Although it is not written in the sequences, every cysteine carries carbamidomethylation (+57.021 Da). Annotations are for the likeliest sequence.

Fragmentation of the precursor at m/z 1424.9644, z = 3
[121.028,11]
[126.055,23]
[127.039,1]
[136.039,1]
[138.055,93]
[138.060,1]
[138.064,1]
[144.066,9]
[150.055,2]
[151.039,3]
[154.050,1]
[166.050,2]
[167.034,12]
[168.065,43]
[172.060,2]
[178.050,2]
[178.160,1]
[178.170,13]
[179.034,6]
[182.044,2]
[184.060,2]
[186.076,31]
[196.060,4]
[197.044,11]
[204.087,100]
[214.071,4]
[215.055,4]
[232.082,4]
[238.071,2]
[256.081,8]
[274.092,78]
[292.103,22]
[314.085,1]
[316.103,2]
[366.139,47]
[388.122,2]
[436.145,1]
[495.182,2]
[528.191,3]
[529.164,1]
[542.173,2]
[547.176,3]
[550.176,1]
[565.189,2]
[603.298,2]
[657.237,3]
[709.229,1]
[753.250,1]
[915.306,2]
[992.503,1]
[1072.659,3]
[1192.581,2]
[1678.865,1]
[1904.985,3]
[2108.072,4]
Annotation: none made
First choice: unidentified

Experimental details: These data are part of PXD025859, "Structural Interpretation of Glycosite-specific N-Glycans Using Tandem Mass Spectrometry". Experimental condition: organism: Mus musculus; material: brain; treatment: untreated; extract: C18 desalting, MAX then HILIC glycopeptide enrichment. The proteins underwent trypsin digestion. Acquisition details: instrument Orbitrap Fusion Lumos, fragmentation HCD.